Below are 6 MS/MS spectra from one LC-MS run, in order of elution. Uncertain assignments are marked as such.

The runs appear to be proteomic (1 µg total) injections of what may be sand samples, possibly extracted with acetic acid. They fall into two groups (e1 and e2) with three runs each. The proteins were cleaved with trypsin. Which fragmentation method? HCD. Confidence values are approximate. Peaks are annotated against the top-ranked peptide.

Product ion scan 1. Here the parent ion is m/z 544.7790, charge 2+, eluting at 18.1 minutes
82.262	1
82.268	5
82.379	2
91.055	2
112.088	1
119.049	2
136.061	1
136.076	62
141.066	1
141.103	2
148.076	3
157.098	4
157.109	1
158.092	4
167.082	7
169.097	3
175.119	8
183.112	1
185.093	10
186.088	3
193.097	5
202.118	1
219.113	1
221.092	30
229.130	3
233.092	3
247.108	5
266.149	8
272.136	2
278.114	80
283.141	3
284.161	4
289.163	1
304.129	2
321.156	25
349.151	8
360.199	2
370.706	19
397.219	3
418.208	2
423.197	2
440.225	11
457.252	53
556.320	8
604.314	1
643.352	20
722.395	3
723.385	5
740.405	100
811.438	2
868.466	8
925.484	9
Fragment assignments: none made
First choice: no peptide assigned

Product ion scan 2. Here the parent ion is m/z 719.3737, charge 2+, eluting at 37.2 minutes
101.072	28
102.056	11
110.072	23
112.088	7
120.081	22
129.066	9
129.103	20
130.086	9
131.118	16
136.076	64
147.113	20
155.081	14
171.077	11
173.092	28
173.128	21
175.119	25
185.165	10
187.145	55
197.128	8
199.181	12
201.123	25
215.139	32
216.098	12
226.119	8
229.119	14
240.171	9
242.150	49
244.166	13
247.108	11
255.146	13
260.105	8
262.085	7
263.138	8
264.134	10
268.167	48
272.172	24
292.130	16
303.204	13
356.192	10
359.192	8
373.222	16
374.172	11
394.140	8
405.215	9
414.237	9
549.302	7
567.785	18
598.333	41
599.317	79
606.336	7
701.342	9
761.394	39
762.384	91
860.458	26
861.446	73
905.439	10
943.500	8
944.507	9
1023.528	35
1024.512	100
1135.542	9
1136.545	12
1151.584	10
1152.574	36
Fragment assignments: none made
First choice: none found

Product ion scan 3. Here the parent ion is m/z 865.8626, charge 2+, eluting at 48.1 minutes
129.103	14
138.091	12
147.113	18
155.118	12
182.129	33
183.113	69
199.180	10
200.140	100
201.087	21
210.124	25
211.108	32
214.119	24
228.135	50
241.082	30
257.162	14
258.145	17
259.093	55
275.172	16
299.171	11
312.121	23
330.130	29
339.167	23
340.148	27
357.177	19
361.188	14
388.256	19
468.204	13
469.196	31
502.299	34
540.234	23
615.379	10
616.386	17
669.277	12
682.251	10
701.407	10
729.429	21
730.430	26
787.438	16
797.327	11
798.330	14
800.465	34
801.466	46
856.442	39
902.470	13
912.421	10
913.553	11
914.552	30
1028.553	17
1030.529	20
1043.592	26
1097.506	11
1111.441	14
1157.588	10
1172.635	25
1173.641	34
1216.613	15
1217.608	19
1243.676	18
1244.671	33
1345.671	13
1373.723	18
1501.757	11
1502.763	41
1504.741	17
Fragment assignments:
y(1) +K: 147.113
y(5): 682.251
y(10): 1111.441
b(2) +VN: 214.119
b(3) +F: 361.188
y(1)-H2O: 129.103
First choice: VNFMQSDGGLC[+57.0215]EMDK (moderate, 70%) / something unlisted (very weak, 30%)
Likely interfering peptide: QVEEAEELANLNLQK (2+, m/z 864.45): b(2) 228.135, y(2) 275.172, b(3) 357.177, y(3) 388.256, y(4) 502.299, y(5) 615.379, y(6) 729.429, y(7) 800.465, y(8) 913.553

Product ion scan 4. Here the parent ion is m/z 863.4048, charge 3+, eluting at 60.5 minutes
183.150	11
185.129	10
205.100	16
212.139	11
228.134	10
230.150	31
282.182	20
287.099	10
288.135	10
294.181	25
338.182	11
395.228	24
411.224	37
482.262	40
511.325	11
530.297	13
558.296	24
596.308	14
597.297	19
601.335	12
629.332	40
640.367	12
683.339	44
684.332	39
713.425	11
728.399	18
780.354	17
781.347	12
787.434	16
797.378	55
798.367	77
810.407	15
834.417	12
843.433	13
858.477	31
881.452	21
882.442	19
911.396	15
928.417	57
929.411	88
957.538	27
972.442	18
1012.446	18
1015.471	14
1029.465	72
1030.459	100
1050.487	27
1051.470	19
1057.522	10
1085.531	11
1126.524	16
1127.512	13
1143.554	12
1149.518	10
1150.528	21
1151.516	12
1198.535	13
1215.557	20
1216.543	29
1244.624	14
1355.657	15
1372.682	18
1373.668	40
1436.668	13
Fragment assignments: none made
First choice: no reliable match

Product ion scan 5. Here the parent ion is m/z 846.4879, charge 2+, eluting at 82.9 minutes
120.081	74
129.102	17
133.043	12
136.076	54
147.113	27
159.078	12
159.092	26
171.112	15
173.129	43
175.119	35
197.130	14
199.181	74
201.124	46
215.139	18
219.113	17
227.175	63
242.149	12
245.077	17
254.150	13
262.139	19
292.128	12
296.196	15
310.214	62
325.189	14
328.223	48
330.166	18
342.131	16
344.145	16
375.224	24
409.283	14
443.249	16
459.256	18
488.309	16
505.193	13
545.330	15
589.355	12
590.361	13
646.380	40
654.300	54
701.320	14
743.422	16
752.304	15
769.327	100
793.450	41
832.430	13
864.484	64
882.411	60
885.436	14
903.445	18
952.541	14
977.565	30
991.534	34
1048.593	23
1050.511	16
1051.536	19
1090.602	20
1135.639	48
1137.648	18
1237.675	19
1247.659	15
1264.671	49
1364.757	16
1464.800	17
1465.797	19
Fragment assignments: none made
First choice: unidentified
Several fragments fit a peptide of similar m/z: LLTVESAIAFGTLLDK (2+, m/z 845.99): y(1) 147.113, b(2) 227.175, y(2) 262.139, b(3) 328.223, y(3) 375.224, y(4) 488.309, y(5) 589.355, y(6) 646.380, y(7) 793.450, y(8) 864.484, y(9) 977.565, y(11) 1135.639, y(12) 1264.671, y(14) 1464.800

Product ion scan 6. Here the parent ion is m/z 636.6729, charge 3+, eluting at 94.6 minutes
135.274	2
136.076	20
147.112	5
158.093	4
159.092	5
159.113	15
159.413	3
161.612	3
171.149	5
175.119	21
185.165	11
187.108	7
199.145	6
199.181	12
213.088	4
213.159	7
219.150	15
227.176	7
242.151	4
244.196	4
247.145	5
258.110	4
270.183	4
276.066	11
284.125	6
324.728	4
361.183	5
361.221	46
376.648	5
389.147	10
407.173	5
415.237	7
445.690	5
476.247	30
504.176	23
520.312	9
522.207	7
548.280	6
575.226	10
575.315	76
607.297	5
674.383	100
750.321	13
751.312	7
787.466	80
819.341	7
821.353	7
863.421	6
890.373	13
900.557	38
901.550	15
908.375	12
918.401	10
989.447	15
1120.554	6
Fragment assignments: none made
First choice: unidentified
Several fragments fit a peptide of similar m/z: FVC[+57.0215]DLDASVLLVVDSVR (3+, m/z 636.34): y(1) 175.119, b(2) 247.145, y(3) 361.221, b(3) 407.173, y(4) 476.247, y(5) 575.315, y(6) 674.383, y(7) 787.466, b(7) 821.353, y(8) 900.557